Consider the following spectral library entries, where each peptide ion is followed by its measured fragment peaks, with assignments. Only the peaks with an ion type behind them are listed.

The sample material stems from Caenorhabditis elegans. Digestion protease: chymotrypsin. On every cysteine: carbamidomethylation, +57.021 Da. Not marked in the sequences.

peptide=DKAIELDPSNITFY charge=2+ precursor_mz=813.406
136.0758=0.08 imm(Y)
157.1338=0.06 internal-AI-28
182.0813=0.28 y1
185.0921=0.08 internal-PS
185.1288=0.08 internal-AI
197.1286=0.07 internal-IT-18
200.1398=0.06 internal-KA
202.0827=0.05 internal-SN
215.1394=0.06 internal-IT
221.1288=0.76 internal-TF-28
226.1190=0.16 b2-18
228.1345=0.11 internal-NI
243.1341=0.07 internal-IE
244.1297=0.18 b2
249.1237=0.28 internal-TF
281.1252=0.16 internal-PSN-18
287.1725=0.06 a3
297.1563=0.19 b3-18
299.1354=0.39 internal-PSN
314.1718=0.08 internal-AIE
315.1670=0.28 b3
329.1501=0.51 y2
358.1613=0.06 internal-ELD
400.2561=0.12 a4
410.2409=0.05 b4-18
412.2200=0.29 internal-PSNI
414.1628=0.14 internal-DPSN
428.2512=0.32 b4
430.1967=0.06 y3
513.2672=0.11 internal-PSNIT
539.2832=0.13 b5-18
557.2938=0.31 b5
640.3319=0.08 b12-18^2
642.3812=0.06 a6
652.3656=0.05 b6-18
670.3787=0.39 b6
767.3943=0.12 b7-18
785.4048=1.00 b7
951.4788=0.19 b9-18
969.4915=0.18 b9
1065.5234=0.11 b10-18
1083.5332=0.67 b10
1196.6169=0.14 b11
1279.6555=0.20 b12-18
1297.6652=0.07 b12
Match probability: 0.99

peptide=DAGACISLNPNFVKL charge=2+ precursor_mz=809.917
159.0768=0.14 a2
187.0716=0.39 b2
201.1241=0.10 internal-IS
212.1032=0.38 internal-NP
216.0979=0.12 a3
232.0747=0.13 internal-AC
243.1701=0.10 y2-17
244.0931=1.00 b3
260.1972=0.36 y2
287.1362=0.09 a4
289.0962=0.12 internal-GAC
315.1299=0.46 b4
315.1667=0.09 internal-SLN
359.1722=0.60 internal-PNF
458.2409=0.28 internal-PNFV
473.2145=0.18 internal-NPNF
475.1623=0.11 b5
506.3360=0.16 y4
717.4318=0.44 y6
831.4756=0.22 y7
1031.5909=0.42 y9
1144.6735=0.13 y10
Match probability: 0.99

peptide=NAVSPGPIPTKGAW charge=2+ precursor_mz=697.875
155.0815=0.10 internal-PG
158.0923=0.29 a2
171.1127=0.04 internal-AV
183.1490=0.11 internal-PI-28
185.0921=0.05 internal-SP
186.0873=0.40 b2
199.1080=0.06 internal-PT
205.0972=0.10 y1
211.1445=0.05 internal-PI
252.1339=0.07 internal-PGP
257.1603=0.05 a3
267.1453=0.06 b3-18
268.1290=0.14 b3-17
285.1560=0.44 b3
309.1925=0.04 internal-PTK-18
327.2029=0.26 internal-PTK
354.1770=0.05 b4-18
365.2184=0.14 internal-PGPI
372.1885=0.10 b4
384.2251=0.06 internal-PTKG
455.2610=0.21 internal-PTKGA
461.2518=0.13 y4
512.2857=0.11 y10^2
555.7996=0.04 y11^2
563.3196=0.04 internal-PGPIPT
641.3418=0.06 y6-18
659.3518=1.00 y6
869.4870=0.08 y8
926.5106=0.21 y9
1023.5638=0.54 y10
1092.5834=0.04 y11-18
1110.5947=0.25 y11
1209.6584=0.03 y12
Match probability: 0.99

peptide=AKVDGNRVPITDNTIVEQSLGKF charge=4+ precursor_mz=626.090
166.0866=0.21 y1
186.1238=0.50 internal-GK
200.1393=0.24 b2
216.0984=0.11 internal-NT
229.1183=0.19 internal-VE
258.1091=0.11 internal-EQ
294.1814=0.15 y2
299.2081=0.14 b3
351.2029=0.29 y3
464.2867=0.13 y4
469.2646=0.14 b9^2
494.5930=0.13 b14^3
525.8076=0.15 b10^2
551.3197=0.48 y5
576.3302=0.16 b11^2
662.3546=0.20 y6-17
679.3795=0.26 y6
790.4090=0.13 y7-18
797.9348=0.25 b15^2
808.4208=0.36 y7
840.4706=0.36 b8
847.4662=0.13 b16^2
907.4904=0.79 y8
1050.6016=0.26 b10
1266.6819=0.58 b12
1380.7252=0.53 b13
1453.7802=0.25 a14
1463.7645=0.58 b14-18
1481.7767=1.00 b14
Match probability: 0.99

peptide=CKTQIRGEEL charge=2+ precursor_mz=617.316
132.1018=0.03 y1
133.0429=0.09 a1
230.1135=0.03 internal-TQ
243.1341=0.06 y2-18
271.1224=0.18 b2-18
289.1330=0.16 b2
372.1703=0.02 b3-18
390.1810=0.06 b3
499.2996=0.03 internal-TQIR
518.2404=0.01 b4
586.2870=0.03 y5-17
603.3112=0.12 y5
716.3951=0.14 y6
826.4426=0.03 b7-18
844.4538=0.27 b7
927.4910=0.11 y8-18
945.5014=1.00 y8
955.4833=0.03 b8-18
956.4674=0.02 b8-17
973.4901=0.08 b8
1073.5973=0.12 y9
1084.5212=0.02 b9-18
1102.5322=0.11 b9
Match probability: 0.99

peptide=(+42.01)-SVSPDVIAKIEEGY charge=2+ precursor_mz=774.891
136.0758=0.23 imm(Y)
182.0813=0.44 y1
211.1081=1.00 b2-18
229.1186=0.61 b2
239.1030=0.27 y2
298.1402=0.12 b3-18
316.1511=0.24 b3
627.3020=0.13 b6
738.3685=0.37 y6
809.4056=0.53 y7
922.4904=0.40 y8
1021.5588=0.17 y9
1164.6067=0.46 b11-17
1181.6532=0.12 b11
1233.6373=0.25 y11
Match probability: 0.99